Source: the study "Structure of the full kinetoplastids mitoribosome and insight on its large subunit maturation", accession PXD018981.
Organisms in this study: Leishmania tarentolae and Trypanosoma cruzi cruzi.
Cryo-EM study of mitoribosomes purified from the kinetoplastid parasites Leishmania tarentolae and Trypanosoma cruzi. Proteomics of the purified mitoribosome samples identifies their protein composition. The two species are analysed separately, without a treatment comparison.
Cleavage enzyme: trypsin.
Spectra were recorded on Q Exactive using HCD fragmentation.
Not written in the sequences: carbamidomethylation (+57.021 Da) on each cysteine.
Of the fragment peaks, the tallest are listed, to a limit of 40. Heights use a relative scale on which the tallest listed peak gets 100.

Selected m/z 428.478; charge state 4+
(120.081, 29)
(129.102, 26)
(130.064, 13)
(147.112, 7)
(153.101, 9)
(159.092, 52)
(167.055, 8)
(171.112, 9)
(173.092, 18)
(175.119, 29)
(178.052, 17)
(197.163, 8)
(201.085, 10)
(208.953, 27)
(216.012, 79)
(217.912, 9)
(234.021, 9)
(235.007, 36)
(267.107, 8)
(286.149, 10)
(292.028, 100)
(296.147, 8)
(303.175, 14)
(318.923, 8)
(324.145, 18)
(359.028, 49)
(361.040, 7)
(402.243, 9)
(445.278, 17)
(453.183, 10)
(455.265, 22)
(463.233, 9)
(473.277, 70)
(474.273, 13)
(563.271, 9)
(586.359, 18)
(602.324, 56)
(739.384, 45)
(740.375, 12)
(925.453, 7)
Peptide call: KLSGSLAEWHEAVQR
Assignment confidence: confident
Modifications: none | Taxon: Leishmania tarentolae | Neutral mass: 1709.883 Da
Peak annotations: {"imm W": 159.092, "y1": 175.119, "y2-NH3": 286.149, "y2": 303.175, "y3": 402.243, "a5": 445.278, "b5-H2O": 455.265, "y7^2": 463.233, "b5": 473.277, "y9^2": 563.271, "b6": 586.359, "y5": 602.324, "y6": 739.384, "y7": 925.453}